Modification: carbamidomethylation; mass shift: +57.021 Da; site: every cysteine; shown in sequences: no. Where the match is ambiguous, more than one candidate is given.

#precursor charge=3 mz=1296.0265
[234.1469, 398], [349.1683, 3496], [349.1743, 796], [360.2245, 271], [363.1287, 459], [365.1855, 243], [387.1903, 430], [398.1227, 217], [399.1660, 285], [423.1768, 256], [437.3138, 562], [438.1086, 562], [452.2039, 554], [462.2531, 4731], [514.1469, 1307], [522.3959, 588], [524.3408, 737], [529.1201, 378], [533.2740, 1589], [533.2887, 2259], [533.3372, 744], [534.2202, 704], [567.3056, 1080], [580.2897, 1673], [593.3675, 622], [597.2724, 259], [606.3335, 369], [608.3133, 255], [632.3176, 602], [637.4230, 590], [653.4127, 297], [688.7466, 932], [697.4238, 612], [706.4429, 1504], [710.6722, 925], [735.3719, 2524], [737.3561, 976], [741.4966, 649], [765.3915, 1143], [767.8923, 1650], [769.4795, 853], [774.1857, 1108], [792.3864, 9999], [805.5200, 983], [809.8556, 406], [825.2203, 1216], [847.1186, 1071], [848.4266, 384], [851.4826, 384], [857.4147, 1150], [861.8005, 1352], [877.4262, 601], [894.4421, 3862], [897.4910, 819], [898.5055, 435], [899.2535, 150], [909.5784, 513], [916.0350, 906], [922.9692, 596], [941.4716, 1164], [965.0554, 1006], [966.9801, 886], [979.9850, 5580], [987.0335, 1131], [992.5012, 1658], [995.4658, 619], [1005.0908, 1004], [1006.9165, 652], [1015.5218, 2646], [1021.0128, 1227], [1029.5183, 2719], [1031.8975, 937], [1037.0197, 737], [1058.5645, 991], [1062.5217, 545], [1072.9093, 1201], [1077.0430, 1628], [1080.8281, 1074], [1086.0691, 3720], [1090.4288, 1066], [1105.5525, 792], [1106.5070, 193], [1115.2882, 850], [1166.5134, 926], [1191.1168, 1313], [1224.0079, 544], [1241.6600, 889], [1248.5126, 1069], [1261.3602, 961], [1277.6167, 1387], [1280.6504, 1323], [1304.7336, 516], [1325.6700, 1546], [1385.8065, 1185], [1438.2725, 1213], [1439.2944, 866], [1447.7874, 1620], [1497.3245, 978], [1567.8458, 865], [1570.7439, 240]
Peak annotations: -
Top candidate: unidentified
Neutral mass: 3885.058 Da

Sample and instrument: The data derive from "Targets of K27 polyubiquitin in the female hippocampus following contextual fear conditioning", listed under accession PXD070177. The sample was sourced from Rattus norvegicus. Sample details: strain: Sprague-Dawley; material: dorsal hippocampus CA1; extract: K27 polyubiquitin immunoprecipitation; sex: female. Enzymatic digestion was performed using trypsin. The measurements were made on Bruker Daltonics timsTOF series.